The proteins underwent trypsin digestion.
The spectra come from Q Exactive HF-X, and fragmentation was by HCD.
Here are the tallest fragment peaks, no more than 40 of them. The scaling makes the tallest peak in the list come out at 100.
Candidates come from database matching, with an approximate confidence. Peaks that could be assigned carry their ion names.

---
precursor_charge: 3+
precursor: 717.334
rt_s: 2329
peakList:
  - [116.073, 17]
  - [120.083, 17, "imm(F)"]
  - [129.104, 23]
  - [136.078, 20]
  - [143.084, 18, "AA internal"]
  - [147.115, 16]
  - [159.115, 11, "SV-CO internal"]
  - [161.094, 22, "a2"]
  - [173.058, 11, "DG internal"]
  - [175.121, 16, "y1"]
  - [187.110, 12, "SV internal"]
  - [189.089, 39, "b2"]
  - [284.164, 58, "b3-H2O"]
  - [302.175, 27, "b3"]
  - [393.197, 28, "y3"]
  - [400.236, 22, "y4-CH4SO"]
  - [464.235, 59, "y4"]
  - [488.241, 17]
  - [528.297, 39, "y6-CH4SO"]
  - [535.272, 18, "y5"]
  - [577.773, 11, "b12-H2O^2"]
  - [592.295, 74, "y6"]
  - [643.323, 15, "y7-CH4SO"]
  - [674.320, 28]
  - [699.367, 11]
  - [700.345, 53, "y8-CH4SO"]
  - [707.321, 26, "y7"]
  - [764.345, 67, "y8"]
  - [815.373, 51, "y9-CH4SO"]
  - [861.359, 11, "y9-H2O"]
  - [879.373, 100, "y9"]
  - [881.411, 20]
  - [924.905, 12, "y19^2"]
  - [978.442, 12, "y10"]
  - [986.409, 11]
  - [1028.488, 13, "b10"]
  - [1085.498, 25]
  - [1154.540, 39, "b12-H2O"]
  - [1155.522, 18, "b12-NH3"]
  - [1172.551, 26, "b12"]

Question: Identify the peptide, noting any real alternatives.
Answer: STLVDGHGNFGSVDGDGAAAM[+15.9949]R
Probability: 0.99
Other contenders: none in contention

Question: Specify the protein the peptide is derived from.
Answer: DNA gyrase subunit A (gyrA, A0A2R8A4Q2, Carnobacterium divergens), residues 101 to 122.

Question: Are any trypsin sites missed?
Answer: No missed sites.